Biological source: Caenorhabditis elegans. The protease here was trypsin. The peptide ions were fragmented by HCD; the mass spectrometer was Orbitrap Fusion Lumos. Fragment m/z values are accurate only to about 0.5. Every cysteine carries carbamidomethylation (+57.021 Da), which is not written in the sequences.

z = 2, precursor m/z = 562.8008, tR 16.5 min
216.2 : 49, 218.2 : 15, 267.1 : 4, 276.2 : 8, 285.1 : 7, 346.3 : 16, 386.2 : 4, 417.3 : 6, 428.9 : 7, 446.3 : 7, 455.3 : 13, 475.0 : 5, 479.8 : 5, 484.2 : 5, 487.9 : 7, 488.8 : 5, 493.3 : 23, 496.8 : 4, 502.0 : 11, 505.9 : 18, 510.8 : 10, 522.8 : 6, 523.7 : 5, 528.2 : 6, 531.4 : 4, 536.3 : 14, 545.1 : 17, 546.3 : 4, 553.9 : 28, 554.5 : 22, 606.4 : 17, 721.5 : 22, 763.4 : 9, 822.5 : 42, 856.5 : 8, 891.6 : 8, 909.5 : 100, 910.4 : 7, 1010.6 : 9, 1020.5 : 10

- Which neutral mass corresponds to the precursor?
  Take the m/z, subtract 1.00728, multiply what remains by 2, and you get 1123.587 Da.

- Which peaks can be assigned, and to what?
  218.2 y2; 346.3 y3; 493.3 y4; 606.4 y5; 721.5 y6; 822.5 y7; 909.5 y8; 455.3 y8++; 1010.6 y9; 505.9 y9++; 216.2 b2; 891.6 y8-H2O; 496.8 y9-H2O++; 285.1 b3-H2O; 386.2 b4-H2O; 553.9 precursor-H2O++; 910.4 y8 13C

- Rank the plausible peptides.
  NTSTDLFKAK
How sure: very strong